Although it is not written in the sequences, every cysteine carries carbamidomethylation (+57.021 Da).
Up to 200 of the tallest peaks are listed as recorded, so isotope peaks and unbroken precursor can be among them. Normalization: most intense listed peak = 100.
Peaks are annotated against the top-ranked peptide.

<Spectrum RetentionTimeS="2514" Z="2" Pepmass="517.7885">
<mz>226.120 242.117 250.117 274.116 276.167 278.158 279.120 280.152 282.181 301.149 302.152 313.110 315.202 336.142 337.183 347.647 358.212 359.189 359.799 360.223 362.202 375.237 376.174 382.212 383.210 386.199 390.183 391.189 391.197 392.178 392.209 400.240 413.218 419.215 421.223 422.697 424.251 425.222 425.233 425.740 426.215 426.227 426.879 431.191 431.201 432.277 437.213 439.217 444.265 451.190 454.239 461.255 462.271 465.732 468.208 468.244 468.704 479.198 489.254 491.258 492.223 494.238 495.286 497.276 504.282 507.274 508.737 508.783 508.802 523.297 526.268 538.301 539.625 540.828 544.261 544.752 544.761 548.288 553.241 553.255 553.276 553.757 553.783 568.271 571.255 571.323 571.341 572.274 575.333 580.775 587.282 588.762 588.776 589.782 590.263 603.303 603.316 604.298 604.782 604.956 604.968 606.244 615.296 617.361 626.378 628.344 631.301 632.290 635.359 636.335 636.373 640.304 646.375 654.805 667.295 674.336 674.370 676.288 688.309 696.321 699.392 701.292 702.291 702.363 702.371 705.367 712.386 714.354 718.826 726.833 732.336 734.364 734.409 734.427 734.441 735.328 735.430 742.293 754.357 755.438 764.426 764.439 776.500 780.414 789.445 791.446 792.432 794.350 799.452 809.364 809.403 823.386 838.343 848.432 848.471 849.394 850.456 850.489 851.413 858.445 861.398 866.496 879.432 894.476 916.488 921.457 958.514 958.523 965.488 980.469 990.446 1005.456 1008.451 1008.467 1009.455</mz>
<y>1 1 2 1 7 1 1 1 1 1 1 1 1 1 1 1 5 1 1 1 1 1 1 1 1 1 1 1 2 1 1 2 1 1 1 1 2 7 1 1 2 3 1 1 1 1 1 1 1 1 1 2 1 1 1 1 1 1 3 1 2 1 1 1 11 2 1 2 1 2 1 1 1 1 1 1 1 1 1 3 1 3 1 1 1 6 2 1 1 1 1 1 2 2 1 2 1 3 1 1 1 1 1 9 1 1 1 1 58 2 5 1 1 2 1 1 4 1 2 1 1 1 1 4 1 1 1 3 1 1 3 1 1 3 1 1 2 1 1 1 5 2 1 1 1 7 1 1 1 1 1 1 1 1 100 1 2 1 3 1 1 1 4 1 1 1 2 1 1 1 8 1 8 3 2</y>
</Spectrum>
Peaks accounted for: y3 +FMK at 425.222, y4 +I at 538.301, y5 +P at 635.359, y6 +V at 734.427, y7 +G at 791.446, y8 +G at 848.471, b4 at 301.149, b6 +VP at 497.276, b3-H2O at 226.120, b5-H2O at 382.212, parent-H2O²⁺ at 508.783, int(PIF) at 358.212, int(PIFM) at 489.254, y6+i at 735.430
Interpretation: SVGGVPIFMK
Assignment confidence: very strong
PTMs: none
Elemental formula: C48H79N11O12S
Calculated mass: 1033.5630 Da
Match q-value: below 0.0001
Protein match: Glutamate-1-semialdehyde 2,1-aminomutase (hemL, A0A3M7LBL9)
Position in protein: 30-39
Taxon: Chryseobacterium nematophagum
Observed mass: 1033.562 Da
Order not fixed by the main ion series: S1-V2, F8-K10

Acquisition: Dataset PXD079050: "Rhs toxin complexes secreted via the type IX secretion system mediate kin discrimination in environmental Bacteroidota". The sample originates from Chryseobacterium nematophagum. Overnight culture supernatants were filtered and proteins precipitated with TCA, then digested with trypsin by FASP. Peptides were run by nanoLC on a C18 Aurora column coupled to a timsTOF HT in DDA-PASEF mode. For digestion, trypsin was used. Instrument = timsTOF HT.